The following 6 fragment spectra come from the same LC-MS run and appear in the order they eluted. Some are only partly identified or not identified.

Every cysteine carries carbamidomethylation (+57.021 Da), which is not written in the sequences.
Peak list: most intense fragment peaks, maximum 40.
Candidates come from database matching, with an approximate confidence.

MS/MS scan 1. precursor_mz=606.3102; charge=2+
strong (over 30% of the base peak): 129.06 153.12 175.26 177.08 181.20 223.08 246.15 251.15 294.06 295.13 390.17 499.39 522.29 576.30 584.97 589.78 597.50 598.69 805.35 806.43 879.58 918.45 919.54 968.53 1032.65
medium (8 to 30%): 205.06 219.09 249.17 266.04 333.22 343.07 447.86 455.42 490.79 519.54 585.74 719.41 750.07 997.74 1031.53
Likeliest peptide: (carb)-HILSQGAEGTR
Chance of being right: 0.80
Fragment ions: y1 175.26; y3 333.22; y8 805.35; y9 918.45; y10 1031.53; b1 181.20; b2 294.06; b8 879.58; b10^2 519.54; a1 153.12; a2 266.04; p-18^2 597.50; y8 isotope 806.43; y9 isotope 919.54

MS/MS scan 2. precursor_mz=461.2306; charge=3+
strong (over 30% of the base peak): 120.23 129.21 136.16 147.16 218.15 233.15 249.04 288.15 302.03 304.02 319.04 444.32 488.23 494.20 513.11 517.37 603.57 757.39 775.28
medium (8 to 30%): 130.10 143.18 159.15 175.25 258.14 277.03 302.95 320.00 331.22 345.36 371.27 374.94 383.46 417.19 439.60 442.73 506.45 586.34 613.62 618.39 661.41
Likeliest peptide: RMEAN(deam)GDIYLAK
Chance of being right: 0.99
PTMs: deamidation on N5
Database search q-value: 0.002
Protein: Methionine--tRNA ligase (metG, A0AAX3WCV8)
Fragment ions: y1 147.16; y2 218.15; y3 331.22; y4 494.20; y11^2 613.62; b2 288.15; b3 417.19; b4 488.23; b7 775.28; b11^2 618.39; b9-18^2 517.37; a1 129.21; Y immonium 136.16

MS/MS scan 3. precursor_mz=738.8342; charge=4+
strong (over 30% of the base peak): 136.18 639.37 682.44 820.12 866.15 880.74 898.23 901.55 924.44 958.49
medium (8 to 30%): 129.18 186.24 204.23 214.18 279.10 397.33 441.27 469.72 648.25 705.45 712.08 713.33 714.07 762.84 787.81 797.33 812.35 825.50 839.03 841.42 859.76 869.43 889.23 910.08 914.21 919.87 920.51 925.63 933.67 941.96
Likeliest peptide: (carb)-TPHDEWDYAGVNVMM(ox)LSEQKDKDGK
Chance of being right: 0.15
Also possible: (carb)-TPHDEWDYAGVNVM(ox)MLSEQKDKDGK, 0.10
The site of the modification is ambiguous.
Fragment ions for the leading candidate: y2 204.23; y12^2 713.33; y13^2 762.84; y14^2 820.12; y15^2 869.43; y16^2 898.23; y17^2 933.67; b7 924.44; y1-18 129.18; a2 214.18; Y immonium 136.18; b7 isotope 925.63

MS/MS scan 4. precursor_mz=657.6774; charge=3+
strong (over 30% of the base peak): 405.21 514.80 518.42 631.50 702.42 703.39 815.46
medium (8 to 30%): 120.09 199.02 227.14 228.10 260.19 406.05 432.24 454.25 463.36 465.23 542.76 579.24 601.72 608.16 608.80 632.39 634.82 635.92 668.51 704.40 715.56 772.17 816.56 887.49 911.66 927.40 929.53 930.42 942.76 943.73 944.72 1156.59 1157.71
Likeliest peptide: (carb)-GNKDTGSPEVQIAILTER
Chance of being right: 0.30
Fragment ions: y3 405.21; y4 518.42; y5 631.50; y6 702.42; y8 943.73; y11^2 634.82; b9 929.53; b9^2 465.23; b10^2 514.80; b11 1156.59; b11^2 579.24; y3 isotope 406.05; y5 isotope 632.39; b9 isotope 930.42; b11 isotope 1157.71

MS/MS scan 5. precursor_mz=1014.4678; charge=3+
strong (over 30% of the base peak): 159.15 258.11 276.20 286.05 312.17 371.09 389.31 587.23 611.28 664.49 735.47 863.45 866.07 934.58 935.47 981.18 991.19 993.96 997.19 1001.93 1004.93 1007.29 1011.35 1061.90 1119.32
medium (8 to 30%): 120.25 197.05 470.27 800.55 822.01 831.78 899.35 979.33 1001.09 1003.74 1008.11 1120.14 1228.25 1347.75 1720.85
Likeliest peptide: DGLWDAFN(deam)GYHMGQTAENVAQAFQLTR
Chance of being right: 0.65
Also possible: DGLWDAFNGYHMGQ(deam)TAENVAQAFQLTR, 0.05
The site of the modification is ambiguous.
Fragment ions for the leading candidate: y2 276.20; y3 389.31; y5 664.49; y6 735.47; y7 863.45; y8 934.58; y12 1347.75; y19^2 1061.90; y20^2 1119.32; y22^2 1228.25; b3 286.05; b5 587.23; b18^2 1004.93; a3 258.11; F immonium 120.25; W immonium 159.15; y8 isotope 935.47

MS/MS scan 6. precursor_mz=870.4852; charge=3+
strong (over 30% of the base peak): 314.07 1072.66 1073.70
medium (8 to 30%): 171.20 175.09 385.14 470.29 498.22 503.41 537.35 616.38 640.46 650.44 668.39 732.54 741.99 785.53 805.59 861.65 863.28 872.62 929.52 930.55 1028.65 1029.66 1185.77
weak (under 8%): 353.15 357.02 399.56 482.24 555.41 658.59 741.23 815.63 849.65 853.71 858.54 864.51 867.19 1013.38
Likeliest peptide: QLGVTSQDIAGILNAVVGGQAITQVR as its M+1 isotope
Chance of being right: 0.75
Also possible: QLGVTSQDIAGILN(deam)AVVGGQAITQVR, 0.05
Either deamidation, or the instrument picked a heavier isotope.
Fragment ions for the leading candidate: y1 175.09; y4 503.41; y5 616.38; y7 815.63; y8 872.62; y9 929.52; y10 1028.65; b5-17 482.24; b15-18^2 732.54

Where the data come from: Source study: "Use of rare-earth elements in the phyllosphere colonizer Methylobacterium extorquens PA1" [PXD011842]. Species of origin: Methylorubrum extorquens PA1. The sample: strain: PA1; material: bacterial cells. The peptides come from proteins digested with trypsin. Instrument and fragmentation method: Orbitrap Fusion, HCD. Fragment tolerance: 0.5 m/z.